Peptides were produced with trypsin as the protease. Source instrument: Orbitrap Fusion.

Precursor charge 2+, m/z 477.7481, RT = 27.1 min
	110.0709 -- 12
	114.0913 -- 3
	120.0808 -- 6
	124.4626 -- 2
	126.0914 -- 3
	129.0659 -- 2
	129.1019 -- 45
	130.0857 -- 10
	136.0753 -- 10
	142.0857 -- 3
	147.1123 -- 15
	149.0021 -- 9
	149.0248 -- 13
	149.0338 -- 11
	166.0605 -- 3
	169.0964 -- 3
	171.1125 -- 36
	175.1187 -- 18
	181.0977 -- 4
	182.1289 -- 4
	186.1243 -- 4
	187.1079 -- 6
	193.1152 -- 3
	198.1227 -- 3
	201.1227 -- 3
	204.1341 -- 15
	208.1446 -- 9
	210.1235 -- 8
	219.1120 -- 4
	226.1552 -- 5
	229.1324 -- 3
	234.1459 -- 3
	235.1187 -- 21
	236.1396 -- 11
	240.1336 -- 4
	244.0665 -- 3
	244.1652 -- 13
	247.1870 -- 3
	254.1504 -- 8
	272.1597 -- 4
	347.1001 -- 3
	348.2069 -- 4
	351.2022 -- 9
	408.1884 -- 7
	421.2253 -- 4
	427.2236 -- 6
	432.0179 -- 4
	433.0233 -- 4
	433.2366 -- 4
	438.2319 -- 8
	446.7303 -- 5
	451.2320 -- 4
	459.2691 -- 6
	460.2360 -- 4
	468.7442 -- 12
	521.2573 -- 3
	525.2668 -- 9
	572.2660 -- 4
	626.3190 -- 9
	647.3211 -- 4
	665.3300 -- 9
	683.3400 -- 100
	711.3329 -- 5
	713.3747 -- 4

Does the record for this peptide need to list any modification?
Yes, report acetylation on the N-terminus.

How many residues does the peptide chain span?
The peptide has 9 residues.

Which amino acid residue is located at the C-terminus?
Lysine, symbol K.

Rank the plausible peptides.
(ac)-TKGTSSFGK, 98%

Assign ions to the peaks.
y7	683.3400
y1-18	129.1019
y1	147.1123
y2	204.1341
a2	244.1652
p-18^2	468.7442
y1-17	130.0857
y7-18	665.3300
y6	626.3190
y3	351.2022
y5	525.2668
b2-18	254.1504
y4	438.2319
y2-17	187.1079
immonium F	120.0808
y2-18	186.1243
b2	272.1597

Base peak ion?
You are looking at y7 at m/z 683.3400, which corresponds to the last 7 residues (GTSSFGK), charge 1+.

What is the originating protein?
Large ribosomal subunit protein eL37 (RPL37, P61927), residues 2 to 10.